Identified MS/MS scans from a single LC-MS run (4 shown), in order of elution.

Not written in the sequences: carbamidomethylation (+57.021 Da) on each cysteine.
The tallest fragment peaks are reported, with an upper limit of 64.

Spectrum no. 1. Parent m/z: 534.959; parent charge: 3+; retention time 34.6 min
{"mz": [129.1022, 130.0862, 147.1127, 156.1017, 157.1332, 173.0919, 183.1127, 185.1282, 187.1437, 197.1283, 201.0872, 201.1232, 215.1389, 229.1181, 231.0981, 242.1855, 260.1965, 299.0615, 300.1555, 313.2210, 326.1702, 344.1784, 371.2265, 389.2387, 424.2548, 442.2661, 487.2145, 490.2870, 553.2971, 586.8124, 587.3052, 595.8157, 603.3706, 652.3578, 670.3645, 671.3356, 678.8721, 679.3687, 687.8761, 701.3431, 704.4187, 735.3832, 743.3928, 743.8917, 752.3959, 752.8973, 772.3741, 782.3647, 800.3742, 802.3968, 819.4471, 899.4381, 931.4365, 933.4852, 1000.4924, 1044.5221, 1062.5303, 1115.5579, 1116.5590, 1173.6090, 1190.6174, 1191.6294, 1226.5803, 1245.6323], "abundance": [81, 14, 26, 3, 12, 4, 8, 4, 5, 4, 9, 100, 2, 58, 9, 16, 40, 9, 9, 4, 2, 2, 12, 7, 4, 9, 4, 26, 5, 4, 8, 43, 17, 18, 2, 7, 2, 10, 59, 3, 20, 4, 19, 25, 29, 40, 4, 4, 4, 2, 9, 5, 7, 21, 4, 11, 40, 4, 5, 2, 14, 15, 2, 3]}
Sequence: VEALKENDTLTEIK, probability 0.99
Residues whose order the peaks leave open: none
Fragment matches:
201.1232	a2
129.1022	y1-H2O
687.8761	y12(2+)
229.1181	b2
595.8157	y10(2+)
752.8973	y13(2+) 13C
1062.5303	y9
260.1965	y2
752.3959	y13(2+)
490.2870	y4
147.1127	y1
743.8917	y13-NH3(2+)
933.4852	y8
704.4187	y6
743.3928	y13-H2O(2+)
652.3578	y11(2+)
603.3706	y5
242.1855	y2-H2O
1191.6294	y10 13C
1190.6174	y10
130.0862	y1-NH3
371.2265	y3-H2O
157.1332	int(AL-CO)
1044.5221	y9-H2O
679.3687	y12-NH3(2+)
442.2661	int(EALK)
231.0981	int(TE)
201.0872	int(EA)
300.1555	b3
819.4471	y7
587.3052	y10-NH3(2+)
389.2387	y3
899.4381	b8
187.1437	int(TL-CO)
487.2145	int(KEND)
185.1282	int(AL)
197.1283	int(TL-H2O)
173.0919	int(EA-CO)
586.8124	y10-H2O(2+)
313.2210	int(ALK)
1000.4924	b9
215.1389	int(TL)
344.1784	int(LTE)
326.1702	int(LTE-H2O)
678.8721	y12-H2O(2+)

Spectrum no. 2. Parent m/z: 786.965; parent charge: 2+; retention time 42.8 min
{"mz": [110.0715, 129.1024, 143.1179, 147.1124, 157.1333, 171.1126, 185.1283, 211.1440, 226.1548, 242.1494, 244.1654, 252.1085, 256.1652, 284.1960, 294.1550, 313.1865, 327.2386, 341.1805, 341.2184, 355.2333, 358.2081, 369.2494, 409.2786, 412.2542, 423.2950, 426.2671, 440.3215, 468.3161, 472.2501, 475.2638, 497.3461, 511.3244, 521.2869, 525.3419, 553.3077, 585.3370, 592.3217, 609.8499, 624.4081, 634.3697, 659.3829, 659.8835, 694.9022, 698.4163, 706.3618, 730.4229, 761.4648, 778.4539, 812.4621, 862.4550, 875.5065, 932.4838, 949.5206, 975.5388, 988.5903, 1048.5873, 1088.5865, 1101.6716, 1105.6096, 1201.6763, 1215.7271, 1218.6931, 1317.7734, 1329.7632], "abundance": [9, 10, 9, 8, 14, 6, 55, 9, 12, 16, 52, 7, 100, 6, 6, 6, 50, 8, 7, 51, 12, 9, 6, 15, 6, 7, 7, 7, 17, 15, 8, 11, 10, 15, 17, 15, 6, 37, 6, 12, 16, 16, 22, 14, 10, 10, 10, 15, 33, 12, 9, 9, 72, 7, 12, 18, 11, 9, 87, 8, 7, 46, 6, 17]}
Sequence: LAAVLGVHNLLNNPK, probability 0.99
Residues whose order the peaks leave open: none
Fragment matches:
256.1652	b3
1105.6096	y10
949.5206	y8
185.1283	b2
244.1654	y2
355.2333	b4
327.2386	a4
1218.6931	y11
609.8499	y11(2+)
812.4621	y7
694.9022	y13(2+)
1048.5873	y9
472.2501	y4
553.3077	y10(2+)
1329.7632	b13
242.1494	int(AAV)
659.8835	y12(2+) 13C
659.3829	y12(2+)
525.3419	b6
585.3370	y5
778.4539	parent-NH3(2+)
475.2638	y8(2+)
157.1333	a2
698.4163	y6
358.2081	y3
988.5903	b10
226.1548	y2-H2O
1088.5865	y10-NH3
129.1024	y1-H2O
730.4229	y14(2+)
761.4648	b8
1101.6716	b11
875.5065	b9
143.1179	int(AV-CO)
369.2494	int(VLGV)
110.0715	Imm-H
341.1805	y3-NH3
497.3461	a6
1201.6763	y11-NH3
147.1124	y1
1215.7271	b12
468.3161	b5
252.1085	int(HN)
440.3215	a5
341.2184	int(NLL)
294.1550	int(GVH)
284.1960	int(AVL)
624.4081	b7
171.1126	int(AV)
1317.7734	y12

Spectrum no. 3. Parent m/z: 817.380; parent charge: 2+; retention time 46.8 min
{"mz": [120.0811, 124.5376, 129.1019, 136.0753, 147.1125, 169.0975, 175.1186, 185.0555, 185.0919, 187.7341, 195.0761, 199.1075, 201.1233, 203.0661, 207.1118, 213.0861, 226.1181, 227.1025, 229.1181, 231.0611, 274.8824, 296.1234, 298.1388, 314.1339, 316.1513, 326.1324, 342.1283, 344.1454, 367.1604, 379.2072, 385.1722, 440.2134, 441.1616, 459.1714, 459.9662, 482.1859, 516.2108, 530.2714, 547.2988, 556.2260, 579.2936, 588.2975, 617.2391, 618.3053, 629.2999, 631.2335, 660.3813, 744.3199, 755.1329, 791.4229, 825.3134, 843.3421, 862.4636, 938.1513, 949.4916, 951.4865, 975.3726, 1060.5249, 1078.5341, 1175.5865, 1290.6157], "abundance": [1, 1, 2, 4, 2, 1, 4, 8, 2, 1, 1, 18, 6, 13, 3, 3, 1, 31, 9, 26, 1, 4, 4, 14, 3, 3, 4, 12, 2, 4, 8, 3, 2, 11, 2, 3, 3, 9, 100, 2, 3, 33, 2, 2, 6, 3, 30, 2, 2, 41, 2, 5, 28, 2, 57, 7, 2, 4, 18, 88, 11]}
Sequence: DDLDPESAMLPAGFR, probability 0.99
Residues whose order the peaks leave open: P11-A12, G13-F14
Fragment matches:
547.2988	y5
1175.5865	y11
949.4916	y9
791.4229	y7
588.2975	y11(2+)
227.1025	int(PE)
660.3813	y6
862.4636	y8
231.0611	b2
199.1075	int(PE-CO)
1078.5341	y10
314.1339	int(PES)
203.0661	a2
344.1454	b3
459.1714	b4
1290.6157	y12
229.1181	int(DL)
530.2714	y5-NH3
385.1722	int(PESA)
201.1233	int(DL-CO)
629.2999	int(PESAML)
843.3421	b8
175.1186	y1
379.2072	y3
342.1283	int(DPE)
296.1234	int(PES-H2O)
1060.5249	y10-H2O
579.2936	y11-H2O(2+)
326.1324	b3-H2O
516.2108	int(PESAM)
213.0861	int(DP)
316.1513	a3
441.1616	b4-H2O
556.2260	b5
185.0919	int(DP-CO)
226.1181	int(PAG)
169.0975	int(PA)
120.0811	Imm-F

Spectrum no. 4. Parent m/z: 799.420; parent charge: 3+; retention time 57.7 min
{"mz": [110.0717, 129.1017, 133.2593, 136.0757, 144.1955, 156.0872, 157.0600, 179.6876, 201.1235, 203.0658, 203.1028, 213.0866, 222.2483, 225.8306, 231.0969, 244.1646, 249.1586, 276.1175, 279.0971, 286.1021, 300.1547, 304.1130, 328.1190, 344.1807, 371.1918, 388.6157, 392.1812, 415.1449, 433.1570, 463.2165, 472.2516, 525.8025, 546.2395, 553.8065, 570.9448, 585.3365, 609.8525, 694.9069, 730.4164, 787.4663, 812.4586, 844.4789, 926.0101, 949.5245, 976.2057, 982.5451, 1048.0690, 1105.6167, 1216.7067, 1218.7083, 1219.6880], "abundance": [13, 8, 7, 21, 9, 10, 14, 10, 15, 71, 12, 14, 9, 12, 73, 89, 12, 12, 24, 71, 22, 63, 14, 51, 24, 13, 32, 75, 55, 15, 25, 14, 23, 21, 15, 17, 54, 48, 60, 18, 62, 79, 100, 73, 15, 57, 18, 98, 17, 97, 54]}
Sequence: SDTELYDLAAVLGVHNLLNNPK, probability 0.99
Residues whose order the peaks leave open: S1-D2, D7-L8, A10-V11, G13-V14, N16-L17, P21-K22
Fragment matches:
926.0101	y17(2+)
1105.6167	y10
1218.7083	y11
244.1646	y2
844.4789	y16(2+)
415.1449	b4-H2O
949.5245	y8
231.0969	int(TE)
203.0658	b2
286.1021	b3-H2O
304.1130	b3
812.4586	y7
730.4164	y14(2+)
982.5451	y18(2+)
433.1570	b4
609.8525	y11(2+)
344.1807	int(TEL)
694.9069	y13(2+)
392.1812	int(LYD)
472.2516	y4
279.0971	int(YD)
371.1918	int(DLAA)
546.2395	b5
300.1547	int(DLA)
136.0757	Imm-Y
585.3365	y5
463.2165	int(YDLA)
213.0866	int(TE-H2O)
110.0717	Imm-H
276.1175	a3
203.1028	int(TE-CO)
129.1017	y1-H2O

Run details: Sample: Homo sapiens. Precursor fragmentation: HCD.